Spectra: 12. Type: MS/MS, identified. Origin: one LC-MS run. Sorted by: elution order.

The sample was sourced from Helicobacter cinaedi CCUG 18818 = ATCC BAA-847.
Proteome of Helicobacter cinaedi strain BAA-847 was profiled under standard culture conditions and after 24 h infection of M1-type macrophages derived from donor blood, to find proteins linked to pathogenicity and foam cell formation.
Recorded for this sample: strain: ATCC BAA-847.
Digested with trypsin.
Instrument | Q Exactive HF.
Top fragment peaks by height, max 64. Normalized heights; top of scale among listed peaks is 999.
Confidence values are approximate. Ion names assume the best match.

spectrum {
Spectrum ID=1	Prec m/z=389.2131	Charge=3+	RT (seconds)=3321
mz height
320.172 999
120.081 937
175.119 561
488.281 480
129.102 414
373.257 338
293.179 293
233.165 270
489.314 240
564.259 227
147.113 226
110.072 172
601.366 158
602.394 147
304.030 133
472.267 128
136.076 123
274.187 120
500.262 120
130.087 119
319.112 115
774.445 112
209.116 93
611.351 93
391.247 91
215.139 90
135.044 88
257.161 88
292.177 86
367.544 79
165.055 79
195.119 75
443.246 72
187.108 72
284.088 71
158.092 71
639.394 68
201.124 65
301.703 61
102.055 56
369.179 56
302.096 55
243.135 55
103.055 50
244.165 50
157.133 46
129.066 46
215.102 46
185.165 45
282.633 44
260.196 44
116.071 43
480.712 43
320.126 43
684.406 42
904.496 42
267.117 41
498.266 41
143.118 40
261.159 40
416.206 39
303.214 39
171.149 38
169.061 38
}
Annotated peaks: 320.17 b2 | 175.12 y1 | 488.28 y4 | 373.26 y3 | 564.26 b4 | 601.37 y5 | 136.08 imm Y | 274.19 y2 | 500.26 b4-CH4SO | 209.12 b3^2 | 257.16 y2-NH3 | 292.18 a2 | 367.54 parent-CH4SO^3 | 158.09 y1-NH3 | 282.63 b4^2 | 684.41 y6-CH4SO
Candidates, best first:
  RYPM[Oxidation]IDVVR with an M+1 precursor	0.99

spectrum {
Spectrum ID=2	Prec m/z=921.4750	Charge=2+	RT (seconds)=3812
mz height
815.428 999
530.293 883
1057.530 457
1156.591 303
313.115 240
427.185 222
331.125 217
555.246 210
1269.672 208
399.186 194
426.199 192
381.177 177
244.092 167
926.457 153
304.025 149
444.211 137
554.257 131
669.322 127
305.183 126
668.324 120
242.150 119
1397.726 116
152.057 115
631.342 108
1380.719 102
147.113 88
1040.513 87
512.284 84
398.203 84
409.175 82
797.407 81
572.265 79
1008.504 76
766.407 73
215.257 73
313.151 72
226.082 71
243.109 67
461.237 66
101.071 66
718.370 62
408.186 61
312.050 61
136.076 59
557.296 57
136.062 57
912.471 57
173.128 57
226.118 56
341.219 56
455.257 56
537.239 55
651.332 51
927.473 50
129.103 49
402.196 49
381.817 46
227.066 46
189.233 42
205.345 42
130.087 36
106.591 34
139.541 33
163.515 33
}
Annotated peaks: 815.43 y8 | 530.29 y5 | 1057.53 y10 | 1156.59 y11 | 313.12 b3-H2O | 427.19 b4-NH3 | 331.13 b3 | 555.25 b5-NH3 | 1269.67 y12 | 426.20 b4-H2O | 244.09 b2 | 926.46 y9-NH3 | 444.21 b4 | 554.26 b5-H2O | 669.32 b6-NH3 M+1 | 305.18 y3 | 668.32 b6-NH3 | 242.15 internal IQ | 1397.73 y13 | 631.34 y6 | 1380.72 y13-NH3 | 147.11 y1 | 1040.51 y10-NH3 | 512.28 y5-H2O | 797.41 y8-H2O | 572.27 b5 | 1008.50 b9-H2O | 766.41 b7-H2O | 313.15 internal QPS | 226.08 b2-H2O | 243.11 internal NQ | 101.07 a1 | 718.37 y7 | 912.47 parent-NH3^2 | 226.12 internal QP | 341.22 internal QLV | 129.10 y1-H2O | 227.07 b2-NH3 | 130.09 y1-NH3
Candidates, best first:
  QDSIQLVNQPSTPQSAK with an M+1 precursor	0.99

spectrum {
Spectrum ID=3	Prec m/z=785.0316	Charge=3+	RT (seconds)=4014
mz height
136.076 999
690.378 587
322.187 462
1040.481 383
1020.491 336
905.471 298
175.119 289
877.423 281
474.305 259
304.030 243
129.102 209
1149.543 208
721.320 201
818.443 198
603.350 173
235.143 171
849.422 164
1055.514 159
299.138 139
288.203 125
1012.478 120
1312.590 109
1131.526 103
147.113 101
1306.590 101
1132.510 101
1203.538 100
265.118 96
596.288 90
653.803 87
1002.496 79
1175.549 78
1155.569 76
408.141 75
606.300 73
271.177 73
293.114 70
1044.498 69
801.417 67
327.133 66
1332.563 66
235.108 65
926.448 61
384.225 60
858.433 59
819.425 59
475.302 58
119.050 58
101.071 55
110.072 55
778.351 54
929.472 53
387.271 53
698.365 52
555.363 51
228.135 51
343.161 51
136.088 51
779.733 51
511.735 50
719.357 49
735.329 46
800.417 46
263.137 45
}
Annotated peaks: 136.08 imm Y | 690.38 y6 | 1040.48 b9 | 1020.49 y9 | 905.47 y8 | 175.12 y1 | 877.42 b8 | 474.31 y4 | 1149.54 y10 | 721.32 b6 | 818.44 y7 | 603.35 y5 | 849.42 a8 | 299.14 internal YY-CO | 288.20 y2 | 1312.59 y11 | 1131.53 y10-H2O | 1132.51 y10-NH3 | 1203.54 b10 | 265.12 internal YE-CO | 1002.50 y9-H2O | 1175.55 a10 | 408.14 internal YED | 606.30 b5 | 271.18 y2-NH3 | 293.11 internal YE | 801.42 y7-NH3 | 327.13 internal YY | 1332.56 b11 | 101.07 imm Q | 778.35 b7 | 387.27 y3 | 511.74 b9-H2O^2 | 800.42 y7-H2O
Candidates, best first:
  GTQYRN[Deamidated]GVYYEDSQSESVIR with an M+1 precursor	0.90

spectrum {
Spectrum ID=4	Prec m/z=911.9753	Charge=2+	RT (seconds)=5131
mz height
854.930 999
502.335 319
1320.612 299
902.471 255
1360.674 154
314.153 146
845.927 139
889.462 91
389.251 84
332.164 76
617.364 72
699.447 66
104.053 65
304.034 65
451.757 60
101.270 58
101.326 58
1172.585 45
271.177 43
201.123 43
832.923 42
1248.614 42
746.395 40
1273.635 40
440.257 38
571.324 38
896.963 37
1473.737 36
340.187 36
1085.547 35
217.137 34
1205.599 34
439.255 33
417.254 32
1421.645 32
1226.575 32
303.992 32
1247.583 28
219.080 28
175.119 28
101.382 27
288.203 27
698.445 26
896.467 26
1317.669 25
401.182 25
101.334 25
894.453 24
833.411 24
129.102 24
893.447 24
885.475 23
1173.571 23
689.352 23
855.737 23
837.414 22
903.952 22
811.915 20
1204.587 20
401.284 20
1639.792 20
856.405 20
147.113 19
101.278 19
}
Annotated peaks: 854.93 y15^2 | 502.34 y4 | 1320.61 b12 | 902.47 parent-H2O^2 | 1360.67 y12-NH3 | 314.15 b3-H2O | 845.93 b15^2 | 332.16 b3 | 617.36 y5 | 104.05 imm M | 1172.59 y10-NH3 | 271.18 y2-NH3 | 201.12 b2 | 1273.64 y11-NH3 | 1421.65 b13 | 219.08 internal SM | 288.20 y2 | 885.48 y7-NH3 | 689.35 y12^2 | 837.41 b15-NH3^2 | 401.28 y3
Candidates, best first:
  ISMISTSAEREDTIRL with an M+1 precursor	0.99

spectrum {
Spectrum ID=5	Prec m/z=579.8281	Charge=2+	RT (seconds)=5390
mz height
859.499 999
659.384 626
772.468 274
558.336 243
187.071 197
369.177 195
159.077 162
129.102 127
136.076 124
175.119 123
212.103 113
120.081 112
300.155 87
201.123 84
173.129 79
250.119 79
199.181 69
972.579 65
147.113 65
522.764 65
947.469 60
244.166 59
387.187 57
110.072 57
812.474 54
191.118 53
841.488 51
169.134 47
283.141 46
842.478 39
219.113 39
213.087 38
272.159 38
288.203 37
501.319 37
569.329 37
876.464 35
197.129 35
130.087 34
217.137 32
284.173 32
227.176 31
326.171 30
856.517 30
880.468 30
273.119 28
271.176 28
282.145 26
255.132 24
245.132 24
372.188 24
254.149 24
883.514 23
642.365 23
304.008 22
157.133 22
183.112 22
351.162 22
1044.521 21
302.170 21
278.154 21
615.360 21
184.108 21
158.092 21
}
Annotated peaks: 859.50 y8 | 659.38 y6 | 772.47 y7 | 558.34 y5 | 187.07 b2 | 369.18 b4-H2O | 159.08 a2 | 175.12 y1 | 300.16 b3 | 201.12 internal IS | 173.13 internal IS-CO | 972.58 y9 | 387.19 b4 | 841.49 y8-H2O | 842.48 y8-NH3 | 272.16 a3 | 288.20 y2 | 501.32 y4 | 273.12 internal TGN | 271.18 y2-NH3 | 282.15 b3-H2O | 372.19 internal TGNV | 183.11 internal IS-H2O | 302.17 internal SIT | 158.09 y1-NH3
Candidates, best first:
  N[Deamidated]AISITGNVLR	0.98

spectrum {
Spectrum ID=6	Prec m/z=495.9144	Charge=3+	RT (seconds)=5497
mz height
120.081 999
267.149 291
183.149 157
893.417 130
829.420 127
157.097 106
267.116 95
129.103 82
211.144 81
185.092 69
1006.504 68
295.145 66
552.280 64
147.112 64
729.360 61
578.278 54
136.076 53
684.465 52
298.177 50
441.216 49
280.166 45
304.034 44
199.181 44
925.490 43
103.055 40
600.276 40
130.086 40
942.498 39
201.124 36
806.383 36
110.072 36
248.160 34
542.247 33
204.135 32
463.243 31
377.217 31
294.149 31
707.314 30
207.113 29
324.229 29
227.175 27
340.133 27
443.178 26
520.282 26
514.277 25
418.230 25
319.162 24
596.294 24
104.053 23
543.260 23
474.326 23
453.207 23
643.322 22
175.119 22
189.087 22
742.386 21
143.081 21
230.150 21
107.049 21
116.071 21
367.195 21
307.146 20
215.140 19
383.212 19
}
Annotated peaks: 120.08 imm F | 267.15 a2 | 183.15 internal PL-CO | 893.42 y7 | 829.42 y7-CH4SO | 157.10 internal SP-CO | 129.10 y1-H2O | 211.14 internal PL | 185.09 internal SP | 1006.50 y8 | 295.15 b2 | 552.28 y9^2 | 147.11 y1 | 578.28 y4 | 298.18 internal SPL | 441.22 y3 | 280.17 internal SPL-H2O | 130.09 y1-NH3 | 942.50 y8-CH4SO | 201.12 internal LS | 806.38 y6 | 110.07 imm H | 377.22 y3-CH4SO | 294.15 y2 | 707.31 y5 | 520.28 y9-CH4SO^2 | 514.28 y4-CH4SO | 596.29 b10^2 | 104.05 imm M | 453.21 internal SVEH | 643.32 y5-CH4SO | 742.39 y6-CH4SO | 230.15 y2-CH4SO
Candidates, best first:
  FFSPLSVEHFM[Oxidation]K with an M+1 precursor	0.99

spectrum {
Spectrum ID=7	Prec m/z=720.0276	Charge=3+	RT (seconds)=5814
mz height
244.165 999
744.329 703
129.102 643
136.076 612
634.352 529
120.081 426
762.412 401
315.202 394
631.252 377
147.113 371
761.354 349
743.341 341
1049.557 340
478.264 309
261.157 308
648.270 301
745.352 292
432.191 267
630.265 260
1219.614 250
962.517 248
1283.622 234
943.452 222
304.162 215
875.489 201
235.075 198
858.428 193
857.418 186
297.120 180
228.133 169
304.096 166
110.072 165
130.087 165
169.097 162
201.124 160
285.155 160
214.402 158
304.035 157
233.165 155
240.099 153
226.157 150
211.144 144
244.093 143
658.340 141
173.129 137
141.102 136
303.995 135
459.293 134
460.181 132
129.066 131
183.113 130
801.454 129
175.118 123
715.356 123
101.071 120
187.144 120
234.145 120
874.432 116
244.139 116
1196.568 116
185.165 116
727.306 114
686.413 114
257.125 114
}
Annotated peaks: 244.17 y2 | 744.33 b7-NH3 | 129.10 y1-H2O | 136.08 imm Y | 634.35 y6 | 762.41 y7 | 315.20 y3 | 631.25 b6-NH3 | 147.11 y1 | 761.35 b7 | 743.34 b7-H2O | 1049.56 y10 | 478.26 y4 | 648.27 b6 | 630.27 b6-H2O | 962.52 y9 | 1283.62 y12 | 943.45 b9-H2O | 875.49 y8 | 235.08 internal SM[Oxidation] | 858.43 b8-NH3 M+1 | 857.42 b8-NH3 | 297.12 b3-NH3 | 228.13 internal NI | 130.09 y1-NH3 | 169.10 internal AP | 201.12 internal IS | 285.16 internal GNI | 240.10 b2-NH3 | 173.13 internal IS-CO | 141.10 internal AP-CO | 460.18 b4-NH3 | 183.11 internal IS-H2O | 101.07 a1 | 874.43 b8 | 1196.57 y11 | 257.13 b2
Candidates, best first:
  QQGYGNIISM[Oxidation]SSIQGVYAPK with an M+1 precursor	0.99

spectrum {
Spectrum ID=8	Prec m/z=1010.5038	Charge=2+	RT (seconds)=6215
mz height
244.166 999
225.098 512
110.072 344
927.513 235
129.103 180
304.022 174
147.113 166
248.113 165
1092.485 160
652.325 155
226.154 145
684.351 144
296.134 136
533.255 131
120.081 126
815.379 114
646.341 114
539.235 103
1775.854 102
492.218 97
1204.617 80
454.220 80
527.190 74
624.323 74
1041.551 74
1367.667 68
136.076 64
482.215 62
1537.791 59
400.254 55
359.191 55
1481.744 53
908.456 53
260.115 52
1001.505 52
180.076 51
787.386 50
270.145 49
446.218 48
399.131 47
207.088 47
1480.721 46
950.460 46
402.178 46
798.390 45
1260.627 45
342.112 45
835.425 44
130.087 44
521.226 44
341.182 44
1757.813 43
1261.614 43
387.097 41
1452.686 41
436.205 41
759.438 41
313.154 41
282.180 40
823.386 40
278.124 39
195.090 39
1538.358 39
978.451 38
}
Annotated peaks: 244.17 y2 | 225.10 b2 | 110.07 imm H | 927.51 y9 | 129.10 y1-H2O | 147.11 y1 | 1092.49 b9 | 652.33 b6 | 226.15 y2-H2O | 684.35 y12^2 | 296.13 b3 | 533.26 y5 | 815.38 b7 | 646.34 y6 | 539.24 b5 | 1775.85 b16 | 1204.62 y11 | 454.22 a4 | 624.32 a6 | 1041.55 y10 | 1367.67 y12 | 136.08 imm Y | 482.22 b4 | 1537.79 y14 | 359.19 y3 | 1001.51 parent-NH3^2 | 787.39 b14^2 | 446.22 y4 | 207.09 b2-H2O | 402.18 internal SAWG | 130.09 y1-NH3 | 521.23 b5-H2O | 341.18 y3-H2O | 1757.81 b16-H2O | 759.44 y7 | 282.18 internal PAL | 278.12 b3-H2O | 978.45 b8
Candidates, best first:
  HSAWGLYYNPALLSSDPK with an M+1 precursor	0.99

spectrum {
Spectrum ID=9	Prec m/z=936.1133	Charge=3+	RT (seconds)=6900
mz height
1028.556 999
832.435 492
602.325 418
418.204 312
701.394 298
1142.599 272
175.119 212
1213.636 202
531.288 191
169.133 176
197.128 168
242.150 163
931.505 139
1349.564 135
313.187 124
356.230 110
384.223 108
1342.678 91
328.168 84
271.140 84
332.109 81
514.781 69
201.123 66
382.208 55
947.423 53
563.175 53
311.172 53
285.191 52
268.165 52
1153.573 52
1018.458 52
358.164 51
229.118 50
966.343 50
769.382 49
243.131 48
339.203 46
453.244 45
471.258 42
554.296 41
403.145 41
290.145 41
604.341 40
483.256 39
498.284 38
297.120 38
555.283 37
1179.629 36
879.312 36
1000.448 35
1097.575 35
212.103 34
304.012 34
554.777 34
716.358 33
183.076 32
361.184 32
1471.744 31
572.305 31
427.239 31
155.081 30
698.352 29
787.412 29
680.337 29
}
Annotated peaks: 1028.56 y10 | 832.44 y8 | 602.33 y6 | 418.20 y4 | 701.39 y7 | 1142.60 y11 | 175.12 y1 | 1213.64 y12 | 531.29 y5 | 169.13 internal PV-CO | 197.13 internal PV | 242.15 b3 | 931.51 y9 | 1349.56 b15 | 313.19 b4 | 356.23 a5 | 384.22 b5 | 1342.68 y13 | 328.17 internal PVM | 332.11 internal SED | 514.78 y10^2 | 201.12 internal DL-CO | 382.21 internal ANPV | 947.42 b11 | 311.17 internal NPV | 285.19 a4 | 1018.46 b12 | 358.16 internal EDL | 229.12 internal DL | 769.38 b10-H2O | 453.24 b6-H2O | 471.26 b6 | 554.30 b7-H2O | 403.15 internal ASED | 290.15 y2 | 1000.45 b12-H2O | 212.10 internal NP | 716.36 b9 | 361.18 y3 | 572.31 b7 | 427.24 internal PVMV | 698.35 b9-H2O
Candidates, best first:
  AGIAASTGSAC[Carbamidomethyl]ASEDLEANPVMVAIGADR with an M+2 precursor	0.99

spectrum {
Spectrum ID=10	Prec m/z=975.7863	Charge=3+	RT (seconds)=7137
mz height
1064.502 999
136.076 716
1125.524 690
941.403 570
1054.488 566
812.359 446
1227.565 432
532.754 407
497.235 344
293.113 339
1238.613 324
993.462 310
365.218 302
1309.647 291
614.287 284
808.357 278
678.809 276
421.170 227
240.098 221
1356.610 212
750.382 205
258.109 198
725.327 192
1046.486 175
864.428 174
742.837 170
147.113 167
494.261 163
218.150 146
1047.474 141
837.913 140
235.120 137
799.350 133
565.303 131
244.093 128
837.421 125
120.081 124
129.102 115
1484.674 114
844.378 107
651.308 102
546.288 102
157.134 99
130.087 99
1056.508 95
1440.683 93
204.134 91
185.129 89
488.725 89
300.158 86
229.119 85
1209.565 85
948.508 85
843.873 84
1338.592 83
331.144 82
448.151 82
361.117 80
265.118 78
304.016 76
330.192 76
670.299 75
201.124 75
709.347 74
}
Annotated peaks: 1064.50 b10 | 136.08 imm Y | 1125.52 y10 | 941.40 y8 | 1054.49 y9 | 812.36 y7 | 1227.57 b11 | 532.75 b10^2 | 497.24 b9^2 | 293.11 internal YE | 1238.61 y11 | 993.46 b9 | 365.22 y3 | 1309.65 y12 | 614.29 b11^2 | 808.36 b14^2 | 678.81 b12^2 | 421.17 internal YEQ | 240.10 internal EQ-H2O | 1356.61 b12 | 750.38 b7 | 258.11 internal EQ | 725.33 y6 | 1046.49 b10-H2O | 864.43 b8 | 742.84 b13^2 | 147.11 y1 | 494.26 y4 | 218.15 y2 | 1047.47 b10-NH3 | 235.12 b2 | 799.35 b14-H2O^2 | 565.30 y5 | 244.09 internal NE | 120.08 imm F | 129.10 y1-H2O | 1484.67 b13 | 844.38 b15^2 M+1 | 651.31 b6 | 157.13 internal AI-CO | 130.09 y1-NH3 | 1440.68 y13 | 185.13 internal AI | 488.73 b9-NH3^2 | 229.12 internal EV | 1209.57 b11-H2O | 843.87 b15^2 | 1338.59 b12-H2O | 331.14 internal QMA | 448.15 internal ESC[Carbamidomethyl]A | 361.12 internal C[Carbamidomethyl]AE | 265.12 internal YE-CO | 330.19 b3-H2O | 670.30 b12-NH3^2 | 201.12 y2-NH3
Candidates, best first:
  HPLSSEVNEAYEQMAIAIESC[Carbamidomethyl]AEFAK with an M+1 precursor	0.99

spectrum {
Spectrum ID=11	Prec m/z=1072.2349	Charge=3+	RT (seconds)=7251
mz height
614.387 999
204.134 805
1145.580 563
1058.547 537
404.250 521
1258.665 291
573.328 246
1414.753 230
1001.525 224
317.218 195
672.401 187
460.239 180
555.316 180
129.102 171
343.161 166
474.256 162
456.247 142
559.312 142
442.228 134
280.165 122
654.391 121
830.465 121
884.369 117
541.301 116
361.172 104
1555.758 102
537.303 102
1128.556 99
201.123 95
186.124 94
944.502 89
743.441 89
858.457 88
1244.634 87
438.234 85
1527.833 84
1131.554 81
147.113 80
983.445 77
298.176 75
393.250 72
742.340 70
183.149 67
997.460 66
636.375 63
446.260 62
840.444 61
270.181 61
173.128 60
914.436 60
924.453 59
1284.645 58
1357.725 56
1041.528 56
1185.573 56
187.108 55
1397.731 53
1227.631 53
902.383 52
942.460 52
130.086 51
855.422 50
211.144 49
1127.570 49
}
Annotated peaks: 614.39 y6 | 204.13 y2 | 1145.58 y12 | 1058.55 y11 | 404.25 y4 | 1258.67 y13 | 573.33 b6 | 1414.75 y15 | 1001.53 y10 | 317.22 y3 | 555.32 b6-H2O | 129.10 y1-H2O | 343.16 internal VGEG | 474.26 b5 | 456.25 b5-H2O | 280.17 internal PIS-H2O | 830.47 y8 | 361.17 internal SSSV | 1555.76 b18-H2O | 1128.56 y12-NH3 | 201.12 b2 | 186.12 y2-H2O | 944.50 y9 | 858.46 b9 | 1244.63 b13 | 1527.83 y16 | 1131.55 b12 | 147.11 y1 | 298.18 internal PIS | 183.15 internal PI-CO | 446.26 a5 | 840.44 b9-H2O | 270.18 internal LGV | 173.13 a2 | 1357.73 y14 | 1041.53 y11-NH3 | 187.11 y2-NH3 | 1397.73 y15-NH3 | 130.09 y1-NH3 | 211.14 internal PI | 1127.57 y12-H2O
Candidates, best first:
  ISSSVVVGEGTDIGGGASILGVLSGGNSEPISIGK with an M+1 precursor	0.99

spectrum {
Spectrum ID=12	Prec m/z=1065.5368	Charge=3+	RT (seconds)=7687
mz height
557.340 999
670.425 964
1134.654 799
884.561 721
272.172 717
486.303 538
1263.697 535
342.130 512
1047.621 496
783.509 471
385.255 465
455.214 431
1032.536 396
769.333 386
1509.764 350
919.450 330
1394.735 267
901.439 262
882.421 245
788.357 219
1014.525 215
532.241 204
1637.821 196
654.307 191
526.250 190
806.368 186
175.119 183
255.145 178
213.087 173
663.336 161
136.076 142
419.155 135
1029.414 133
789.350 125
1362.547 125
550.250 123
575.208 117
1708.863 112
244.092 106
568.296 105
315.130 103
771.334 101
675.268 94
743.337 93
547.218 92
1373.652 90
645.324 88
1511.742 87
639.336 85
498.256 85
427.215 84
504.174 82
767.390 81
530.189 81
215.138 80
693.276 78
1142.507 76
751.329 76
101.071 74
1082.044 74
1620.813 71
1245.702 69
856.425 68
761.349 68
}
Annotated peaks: 557.34 y5 | 670.43 y6 | 1134.65 y10 | 884.56 y8 | 272.17 y2 | 486.30 y4 | 1263.70 y11 | 342.13 internal PDE | 1047.62 y9 | 783.51 y7 | 385.26 y3 | 455.21 internal LPDE | 1032.54 b10 | 1509.76 y13 | 919.45 b9 | 1394.74 y12 | 901.44 b9-H2O | 788.36 b8-H2O | 1014.53 b10-H2O | 1637.82 y14 | 654.31 internal PDELAQ | 526.25 internal PDELA | 806.37 b8 | 175.12 y1 | 255.15 y2-NH3 | 213.09 internal PD | 136.08 imm Y | 575.21 b6-NH3 | 1708.86 y15 | 244.09 internal QN[Deamidated] | 315.13 internal AQD | 675.27 b7-H2O | 1373.65 b13 | 504.17 internal QDME | 215.14 internal TI | 101.07 a2 | 1082.04 y19^2
Candidates, best first:
  AGQN[Deamidated]GYTIILPDELAQDMESYTIIATLPR	0.90